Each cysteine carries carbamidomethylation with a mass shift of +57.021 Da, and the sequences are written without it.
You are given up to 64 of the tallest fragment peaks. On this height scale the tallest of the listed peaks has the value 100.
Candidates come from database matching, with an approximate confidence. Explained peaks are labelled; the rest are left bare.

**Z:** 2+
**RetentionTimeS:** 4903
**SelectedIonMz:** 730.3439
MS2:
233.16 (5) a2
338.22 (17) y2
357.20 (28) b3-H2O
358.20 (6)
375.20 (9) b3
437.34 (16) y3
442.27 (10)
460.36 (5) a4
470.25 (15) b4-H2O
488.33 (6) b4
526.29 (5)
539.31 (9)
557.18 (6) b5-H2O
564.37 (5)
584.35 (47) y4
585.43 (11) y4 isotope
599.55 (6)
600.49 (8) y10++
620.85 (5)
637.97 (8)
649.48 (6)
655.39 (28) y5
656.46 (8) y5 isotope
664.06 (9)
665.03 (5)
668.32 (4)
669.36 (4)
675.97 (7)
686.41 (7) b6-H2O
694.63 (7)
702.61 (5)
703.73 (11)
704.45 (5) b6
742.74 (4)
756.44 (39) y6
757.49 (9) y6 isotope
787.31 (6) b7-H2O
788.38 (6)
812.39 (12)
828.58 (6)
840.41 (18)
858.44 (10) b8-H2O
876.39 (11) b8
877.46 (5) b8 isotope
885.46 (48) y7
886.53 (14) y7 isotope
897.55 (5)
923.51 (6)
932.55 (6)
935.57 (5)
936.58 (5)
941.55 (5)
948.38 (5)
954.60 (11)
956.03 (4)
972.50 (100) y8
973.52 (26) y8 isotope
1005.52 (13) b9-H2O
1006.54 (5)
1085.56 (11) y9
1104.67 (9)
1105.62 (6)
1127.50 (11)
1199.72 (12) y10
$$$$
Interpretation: EMNLSETAFVYR, probability 0.99
Formula: C64H98N16O21S
Calculated mass: 1458.6813 Da
Matched intensity: 69%
Bonds covered: 9 of 11
Precursor neutral mass: 1458.673 Da
Order not fixed by the main ion series: E1-M2, Y11-R12

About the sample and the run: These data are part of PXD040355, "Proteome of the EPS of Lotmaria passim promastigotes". Conditions of this sample: organism: Lotmaria passim; material: extracellular polymeric substances with extracellular vesicles from promastigotes; time: late-log phase; extract: 100,000 x g ultracentrifugation pellet, in-gel trypsin digest. Digested with trypsin. Data were collected with CID fragmentation on LTQ Orbitrap Velos. Expect fragment mass errors of up to 0.5 m/z.